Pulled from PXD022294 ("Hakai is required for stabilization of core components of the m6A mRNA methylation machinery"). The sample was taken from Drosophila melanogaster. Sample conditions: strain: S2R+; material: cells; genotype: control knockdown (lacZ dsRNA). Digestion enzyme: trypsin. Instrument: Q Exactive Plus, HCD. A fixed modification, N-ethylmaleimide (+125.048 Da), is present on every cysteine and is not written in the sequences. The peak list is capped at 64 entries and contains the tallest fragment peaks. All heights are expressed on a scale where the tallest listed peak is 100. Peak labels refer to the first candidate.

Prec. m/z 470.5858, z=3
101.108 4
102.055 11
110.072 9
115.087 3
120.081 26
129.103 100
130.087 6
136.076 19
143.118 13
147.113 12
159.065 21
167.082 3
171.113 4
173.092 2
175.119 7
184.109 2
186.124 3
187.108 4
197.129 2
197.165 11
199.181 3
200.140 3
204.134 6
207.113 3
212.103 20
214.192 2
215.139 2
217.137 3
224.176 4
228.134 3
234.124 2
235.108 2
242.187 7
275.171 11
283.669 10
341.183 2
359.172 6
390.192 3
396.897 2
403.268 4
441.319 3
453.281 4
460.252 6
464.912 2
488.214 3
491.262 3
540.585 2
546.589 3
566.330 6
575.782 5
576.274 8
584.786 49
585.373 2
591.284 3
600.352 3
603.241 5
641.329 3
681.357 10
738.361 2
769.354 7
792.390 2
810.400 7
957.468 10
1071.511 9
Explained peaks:
- y1, 147.11
- y2, 204.13
- y3, 275.17
- y4, 403.27
- y5, 566.33
- y5++, 283.67
- y6, 681.36
- y6++, 341.18
- y7, 810.40
- y8, 957.47
- y9, 1071.51
- y10++, 584.79
- y10+++, 390.19
- y11++, 641.33
- b2, 242.19
- b4, 453.28
- b5, 600.35
- y1-H2O, 129.10
- y1-NH3, 130.09
- y2-H2O, 186.12
- y2-NH3, 187.11
- y7-H2O, 792.39
- y10-H2O++, 575.78
- y10-NH3++, 576.27
- b2-H2O, 224.18
- a1, 101.11
- a2, 214.19
- parent-NH3+++, 464.91
- internal-PN-CO, 184.11
- internal-KA, 200.14
- internal-PN, 212.10
- internal-PNF, 359.17
- internal-PNFE, 488.21
- internal-PNFED, 603.24
- E immonium, 102.06
- F immonium, 120.08
- Y immonium, 136.08
Candidate peptides:
* KIPNFEDYKAGK	0.99
Modified residues: none | Theoretical neutral mass: 1408.7351 Da | Precursor mass error: +0.4 ppm | Share of listed intensity explained: 75% | Bonds covered: 11 of 11 | Observed mass: 1408.736 Da | Stretches of unproven order: none